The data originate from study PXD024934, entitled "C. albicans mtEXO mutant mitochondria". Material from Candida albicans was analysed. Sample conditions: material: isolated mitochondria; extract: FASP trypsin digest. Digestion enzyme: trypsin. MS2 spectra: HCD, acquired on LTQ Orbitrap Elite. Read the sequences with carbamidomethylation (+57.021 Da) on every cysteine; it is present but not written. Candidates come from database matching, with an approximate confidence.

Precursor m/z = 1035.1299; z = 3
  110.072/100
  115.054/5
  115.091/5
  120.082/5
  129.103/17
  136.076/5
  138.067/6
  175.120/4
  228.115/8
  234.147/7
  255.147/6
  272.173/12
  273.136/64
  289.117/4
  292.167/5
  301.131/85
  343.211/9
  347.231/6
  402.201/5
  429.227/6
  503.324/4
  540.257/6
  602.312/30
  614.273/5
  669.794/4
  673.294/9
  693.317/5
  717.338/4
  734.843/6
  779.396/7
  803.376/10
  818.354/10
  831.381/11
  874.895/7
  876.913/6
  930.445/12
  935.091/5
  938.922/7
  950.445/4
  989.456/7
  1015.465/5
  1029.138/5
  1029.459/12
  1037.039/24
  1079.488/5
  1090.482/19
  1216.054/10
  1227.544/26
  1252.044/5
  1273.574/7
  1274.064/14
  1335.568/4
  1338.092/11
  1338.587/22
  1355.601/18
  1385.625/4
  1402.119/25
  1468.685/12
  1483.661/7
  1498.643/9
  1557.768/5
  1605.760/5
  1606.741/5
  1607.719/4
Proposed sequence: HYKEDCIEEFFHLQHCVNDCVAPR, probability 0.99
Elemental formula: C134H195N39O41S3 | Calculated monoisotopic mass: 3102.3535 Da | Mass error: +4.6 ppm | Share of listed intensity explained: 78% | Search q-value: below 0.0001 | Organism: Candida albicans
What each peak is:
  110.072/100 "imm(H)"
  115.054/5 "?"
  115.091/5 "?"
  120.082/5 "imm(F)"
  129.103/17 "?"
  136.076/5 "imm(Y)"
  138.067/6 "?"
  175.120/4 "y1+"
  228.115/8 "?"
  234.147/7 "?"
  255.147/6 "y2-NH3+"
  272.173/12 "y2+"
  273.136/64 "a2+"
  289.117/4 "?"
  292.167/5 "internal YK"
  301.131/85 "b2+"
  343.211/9 "y3+"
  347.231/6 "?"
  402.201/5 "?"
  429.227/6 "b3+"
  503.324/4 "?"
  540.257/6 "b4-H2O+"
  602.312/30 "y5+"
  614.273/5 "y10++"
  669.794/4 "y11-NH3++"
  673.294/9 "b5+"
  693.317/5 "?"
  717.338/4 "y6+"
  734.843/6 "y12++"
  779.396/7 "?"
  803.376/10 "y13++"
  818.354/10 "b12++"
  831.381/11 "y7+"
  874.895/7 "b13++"
  876.913/6 "y14++"
  930.445/12 "y8+"
  935.091/5 "y22+++"
  938.922/7 "b14++"
  950.445/4 "y15++"
  989.456/7 "?"
  1015.465/5 "?"
  1029.138/5 "?"
  1029.459/12 "precursor-NH3+++"
  1037.039/24 "?"
  1079.488/5 "y17++"
  1090.482/19 "y9+"
  1216.054/10 "y19++"
  1227.544/26 "y10+"
  1252.044/5 "?"
  1273.574/7 "?"
  1274.064/14 "?"
  1335.568/4 "?"
  1338.092/11 "y21++"
  1338.587/22 "y11-NH3+"
  1355.601/18 "y11+"
  1385.625/4 "?"
  1402.119/25 "y22++"
  1468.685/12 "y12+"
  1483.661/7 "y23++"
  1498.643/9 "b11+"
  1557.768/5 "?"
  1605.760/5 "?"
  1606.741/5 "?"
  1607.719/4 "?"